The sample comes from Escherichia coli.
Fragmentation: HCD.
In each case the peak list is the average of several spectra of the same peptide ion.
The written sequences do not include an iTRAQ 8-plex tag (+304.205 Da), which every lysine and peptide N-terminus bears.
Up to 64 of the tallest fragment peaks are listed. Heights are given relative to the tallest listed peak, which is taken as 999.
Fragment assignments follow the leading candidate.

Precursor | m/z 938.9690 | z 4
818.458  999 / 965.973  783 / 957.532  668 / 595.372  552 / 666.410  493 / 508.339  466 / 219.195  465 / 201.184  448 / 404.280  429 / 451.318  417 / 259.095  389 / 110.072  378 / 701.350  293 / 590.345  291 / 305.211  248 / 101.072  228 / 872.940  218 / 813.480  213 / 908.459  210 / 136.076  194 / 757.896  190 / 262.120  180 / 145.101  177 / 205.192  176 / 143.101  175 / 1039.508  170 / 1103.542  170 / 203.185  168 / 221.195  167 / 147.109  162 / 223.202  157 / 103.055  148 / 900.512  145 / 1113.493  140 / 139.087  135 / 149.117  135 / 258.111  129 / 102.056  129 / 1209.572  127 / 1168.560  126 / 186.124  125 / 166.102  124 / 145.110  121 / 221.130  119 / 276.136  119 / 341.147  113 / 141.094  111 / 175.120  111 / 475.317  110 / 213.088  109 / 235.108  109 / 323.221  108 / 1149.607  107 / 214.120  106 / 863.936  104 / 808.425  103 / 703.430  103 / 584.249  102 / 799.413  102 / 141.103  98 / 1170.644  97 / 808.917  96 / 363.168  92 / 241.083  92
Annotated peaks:
mz,ion
451.318,y1
508.339,y2
595.372,y3
666.410,y4
813.480,y5
900.512,y6
957.532,y7
1170.644,y9
404.280,b1
475.317,b2
590.345,b3
703.430,b4
818.458,b5
1149.607,b8
701.350,b10++
757.896,b11++
808.425,b12++
872.940,b13++
908.459,b14++
965.973,b15++
1039.508,b16++
1103.542,b17++
799.413,b12-H2O++
863.936,b13-H2O++
1209.572,b19-H2O++
186.124,internal NV-CO
213.088,internal DP
214.120,internal NV
235.108,internal SF
258.111,internal QE
262.120,internal FN
276.136,internal FQ
363.168,internal TFN
584.249,internal PSFHD
101.072,Q immonium
102.056,E immonium
110.072,H immonium
305.211,intact tag
808.917,b12++ isotope
Hits: {"VADLDPSFHDLTEADFQETFNVGSFASGK": "secure"}
Calculated monoisotopic mass: 3751.8467 Da | Cleavages seen: 22 of 28 | Protein: 2-oxoglutarate dehydrogenase E1 component (sucA, P0AFG3) | Species: Escherichia coli | Order not shown by the fragments: P6-F8, H9-D10, E18-F20, N21-V22